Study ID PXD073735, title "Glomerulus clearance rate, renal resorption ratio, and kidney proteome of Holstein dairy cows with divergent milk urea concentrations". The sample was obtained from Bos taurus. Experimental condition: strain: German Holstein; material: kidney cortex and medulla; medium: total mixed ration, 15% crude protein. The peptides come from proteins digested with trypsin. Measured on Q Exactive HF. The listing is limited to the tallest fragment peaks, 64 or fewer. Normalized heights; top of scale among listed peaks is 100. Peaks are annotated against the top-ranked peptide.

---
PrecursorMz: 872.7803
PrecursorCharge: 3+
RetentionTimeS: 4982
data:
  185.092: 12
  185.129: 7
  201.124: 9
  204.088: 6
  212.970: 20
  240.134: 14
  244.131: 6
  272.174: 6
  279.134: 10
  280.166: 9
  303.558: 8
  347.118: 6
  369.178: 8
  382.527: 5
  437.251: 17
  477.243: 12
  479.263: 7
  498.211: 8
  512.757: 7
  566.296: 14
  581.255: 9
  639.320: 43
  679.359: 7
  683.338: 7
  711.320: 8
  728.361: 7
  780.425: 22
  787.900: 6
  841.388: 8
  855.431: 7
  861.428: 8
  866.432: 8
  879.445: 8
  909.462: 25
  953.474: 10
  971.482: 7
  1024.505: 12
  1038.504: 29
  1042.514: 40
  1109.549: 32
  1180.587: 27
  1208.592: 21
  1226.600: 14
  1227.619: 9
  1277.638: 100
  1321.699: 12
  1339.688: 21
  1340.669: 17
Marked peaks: y11 (1277.638), y11^2 (639.320), b11 (1042.514), y9 (1109.549), y8 (1038.504), y10 (1180.587), y7 (909.462), y6 (780.425), b13-H2O (1208.592), b14 (1339.688), y3 (437.251), b13 (1226.600), y4 (566.296), int PAA (240.134), int PS (185.092), b11-H2O (1024.505), b14-H2O (1321.699), b10-H2O (953.474), int SL (201.124), int PAAE (369.178), b9-H2O (866.432), b10 (971.482), y14^2 (787.900), int VGS (244.131)
Candidate peptides:
  YPSPPVGSVSAPSLPAAEETLEYVR: fairly high
Modified residues: none; Cleavages seen: 11 of 24; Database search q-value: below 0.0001; From protein: Crk-like protein (CRKL, A0AAA9RVE1); Location: 105-129; Protein's organism: Bos taurus; Precursor neutral mass: 2615.319 Da